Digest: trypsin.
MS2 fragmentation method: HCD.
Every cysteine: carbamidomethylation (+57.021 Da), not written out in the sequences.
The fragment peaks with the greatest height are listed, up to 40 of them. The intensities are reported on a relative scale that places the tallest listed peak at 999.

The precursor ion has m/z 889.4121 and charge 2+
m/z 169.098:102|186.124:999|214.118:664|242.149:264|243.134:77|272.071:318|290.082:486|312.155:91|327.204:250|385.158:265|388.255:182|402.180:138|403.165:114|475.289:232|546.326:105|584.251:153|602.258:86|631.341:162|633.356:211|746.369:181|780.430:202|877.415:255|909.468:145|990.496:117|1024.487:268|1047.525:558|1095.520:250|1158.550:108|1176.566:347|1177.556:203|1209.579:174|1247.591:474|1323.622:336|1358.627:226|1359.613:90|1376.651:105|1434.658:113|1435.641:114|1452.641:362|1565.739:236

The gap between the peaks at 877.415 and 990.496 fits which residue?
The gap comes to 113.081. The residue that fits is leucine or isoleucine (L/I), residue mass 113.084.

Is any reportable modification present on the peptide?
Modifications to report: none.

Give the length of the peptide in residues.
The peptide has 15 residues.

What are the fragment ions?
[(388.255, "y3 +QLK"), (631.341, "y5 +NE"), (746.369, "y6 +D"), (877.415, "y7 +M"), (990.496, "y8 +L"), (1047.525, "y9 +G"), (1176.566, "y10 +E"), (1247.591, "y11 +A"), (290.082, "b2 +EC"), (403.165, "b3 +L"), (602.258, "b5 +QA"), (1158.550, "y10-H2O"), (1358.627, "y12-NH3"), (272.071, "b2-H2O"), (385.158, "b3-H2O"), (584.251, "b5-H2O"), (242.149, "internal LQ"), (402.180, "internal CLQ")]

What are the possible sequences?
1. ECLQAEGLMDNEQLK (almost certain)
Another precursor seems to contribute: NVIENNADEFSASLQK/2 at m/z 889.94, with b2 214.118, b3 327.204, y4 475.289, y5 546.326, y6 633.356, y7 780.430, y8 909.468, y11 1209.579, y12 1323.622, y14 1565.739